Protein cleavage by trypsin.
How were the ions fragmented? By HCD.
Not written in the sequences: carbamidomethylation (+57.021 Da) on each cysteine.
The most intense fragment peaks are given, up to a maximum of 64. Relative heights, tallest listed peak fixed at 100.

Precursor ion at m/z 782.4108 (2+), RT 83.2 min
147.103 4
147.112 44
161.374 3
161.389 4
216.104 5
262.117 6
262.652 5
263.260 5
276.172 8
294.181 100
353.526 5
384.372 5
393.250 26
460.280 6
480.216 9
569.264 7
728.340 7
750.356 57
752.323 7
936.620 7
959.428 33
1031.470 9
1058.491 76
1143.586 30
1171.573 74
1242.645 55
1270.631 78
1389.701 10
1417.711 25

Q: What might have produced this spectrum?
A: FNEPERGEVIVFK
Confidence: very strong, 98%

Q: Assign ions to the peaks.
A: 147.112: y1 | 294.181: y2 | 393.250: y3 | 262.117: b2 | 959.428: b8 | 480.216: b8++ | 1058.491: b9 | 1171.573: b10 | 1270.631: b11 | 1417.711: b12 | 276.172: y2-H2O | 1143.586: a10 | 1242.645: a11 | 569.264: internal-PERGE